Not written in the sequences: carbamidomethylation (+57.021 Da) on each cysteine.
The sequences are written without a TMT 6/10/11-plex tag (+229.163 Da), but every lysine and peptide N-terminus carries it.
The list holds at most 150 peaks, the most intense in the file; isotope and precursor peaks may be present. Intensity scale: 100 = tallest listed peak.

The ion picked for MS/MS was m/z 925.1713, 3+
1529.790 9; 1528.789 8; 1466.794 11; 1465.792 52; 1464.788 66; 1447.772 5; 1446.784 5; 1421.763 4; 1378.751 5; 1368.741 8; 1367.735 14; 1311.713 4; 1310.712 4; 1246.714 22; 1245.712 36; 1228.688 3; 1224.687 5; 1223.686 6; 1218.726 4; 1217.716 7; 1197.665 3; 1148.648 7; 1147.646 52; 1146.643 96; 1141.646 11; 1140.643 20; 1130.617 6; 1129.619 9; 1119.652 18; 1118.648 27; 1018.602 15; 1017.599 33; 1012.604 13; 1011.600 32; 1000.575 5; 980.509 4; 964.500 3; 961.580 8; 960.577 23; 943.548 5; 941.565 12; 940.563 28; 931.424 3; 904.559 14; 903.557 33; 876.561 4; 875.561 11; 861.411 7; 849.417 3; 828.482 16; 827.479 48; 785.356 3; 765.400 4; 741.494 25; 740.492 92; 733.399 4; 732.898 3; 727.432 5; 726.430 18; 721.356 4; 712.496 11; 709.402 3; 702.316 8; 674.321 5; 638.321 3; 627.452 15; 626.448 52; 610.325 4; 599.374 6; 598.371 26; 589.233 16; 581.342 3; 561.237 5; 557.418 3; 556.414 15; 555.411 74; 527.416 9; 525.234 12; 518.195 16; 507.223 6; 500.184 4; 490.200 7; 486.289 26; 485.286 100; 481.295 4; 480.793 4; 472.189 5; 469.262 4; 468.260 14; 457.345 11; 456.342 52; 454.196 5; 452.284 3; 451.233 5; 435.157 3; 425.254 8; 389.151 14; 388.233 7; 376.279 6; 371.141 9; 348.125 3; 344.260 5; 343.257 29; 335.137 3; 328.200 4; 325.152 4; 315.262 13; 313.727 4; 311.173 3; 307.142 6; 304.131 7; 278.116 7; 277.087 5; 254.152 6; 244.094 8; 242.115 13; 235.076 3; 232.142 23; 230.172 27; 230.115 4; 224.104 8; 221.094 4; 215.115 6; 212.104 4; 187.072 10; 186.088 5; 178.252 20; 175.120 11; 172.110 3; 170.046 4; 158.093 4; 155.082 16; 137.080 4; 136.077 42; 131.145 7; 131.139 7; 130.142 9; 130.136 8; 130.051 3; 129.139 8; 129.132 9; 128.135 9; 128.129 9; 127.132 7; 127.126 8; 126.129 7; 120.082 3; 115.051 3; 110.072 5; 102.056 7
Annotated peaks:
mz,ion
102.056,imm E
115.051,GG internal
126.129,reporter ion
127.126,reporter ion
127.132,reporter ion
128.129,reporter ion
128.135,reporter ion
129.132,reporter ion
129.139,reporter ion
130.136,reporter ion
130.142,reporter ion
131.139,reporter ion
131.145,reporter ion
136.077,imm Y
137.080,imm Y iso1
155.082,PG internal
158.093,y1-NH3+
175.120,y1+
186.088,AN internal
187.072,GE internal
212.104,TQ-H2O internal
215.115,y2-NH3+
221.094,YG internal
224.104,PGS-H2O internal
230.115,TQ internal
230.172,cleaved tag
232.142,y2+
235.076,SM[Oxidation] internal
242.115,PGS internal
244.094,GGE internal
254.152,VPG internal
277.087,M[Oxidation]E internal
278.116,NY internal
311.173,PGVG internal
315.262,a1+
335.137,NYG internal
343.257,b1+
344.260,b1+ iso1
348.125,M[Oxidation]EA internal
388.233,y4+
389.151,PGSM[Oxidation] internal
435.157,SM[Oxidation]EA internal
456.342,b2+
457.345,b2+ iso1
468.260,y5-NH3+
469.262,y5-NH3+ iso1
485.286,y5+
486.289,y5+ iso1
518.195,PGSM[Oxidation]E internal
527.416,a3+
555.411,b3+
556.414,b3+ iso1
557.418,b3+ iso2
581.342,y6-NH3+
589.233,PGSM[Oxidation]EA internal
598.371,y6+
599.374,y6+ iso1
626.448,b4+
627.452,b4+ iso1
709.402,y7-NH3+
712.496,a5+
726.430,y7+
727.432,y7+ iso1
740.492,b5+
741.494,b5+ iso1
827.479,y8+
828.482,y8+ iso1
875.561,a6+
876.561,a6+ iso1
903.557,b6+
904.559,b6+ iso1
940.563,y9+
941.565,y9+ iso1
943.548,b7-NH3+
960.577,b7+
961.580,b7+ iso1
1000.575,b8-NH3+
1011.600,y10+
1012.604,y10+ iso1
1017.599,b8+
1018.602,b8+ iso1
1118.648,a9+
1119.652,a9+ iso1
1129.619,b9-NH3+
1130.617,b9-NH3+ iso1
1140.643,y11+
1141.646,y11+ iso1
1146.643,b9+
1147.646,b9+ iso1
1148.648,b9+ iso2
1217.716,a10+
1218.726,a10+ iso1
1223.686,y12-CH4SO+
1224.687,y12-CH4SO+ iso1
1228.688,b10-NH3+
1245.712,b10+
1246.714,b10+ iso1
1310.712,y13-CH4SO+
1311.713,y13-CH4SO+ iso1
1367.735,y14-CH4SO+
1368.741,y14-CH4SO+ iso1
1464.788,y15-CH4SO+
1465.792,y15-CH4SO+ iso1
1466.794,y15-CH4SO+ iso2
1528.789,y15+
1529.790,y15+ iso1
Top hit: ILVANYGGEVPGSM[Oxidation]EALTQLPGVGR, tentative; else ILVANYGGEVP[Oxidation]GSMEALTQLPGVGR, tentative
Same sequence; the site is what is uncertain.
Protein: Endonuclease III (nth, B8G019) | Location: 93-117 | Species: Desulfitobacterium hafniense | Neutral mass: 2772.492 Da

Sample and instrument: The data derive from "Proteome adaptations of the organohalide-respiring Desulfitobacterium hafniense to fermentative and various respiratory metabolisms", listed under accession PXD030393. Source organism: Desulfitobacterium hafniense DCB-2. The sample: strain: DCB-2; material: cells; extract: OFF-Gel peptide fraction; fraction: 02. The proteins underwent trypsin digestion. The mass spectrometer used was Orbitrap Fusion Lumos, with HCD as the fragmentation method.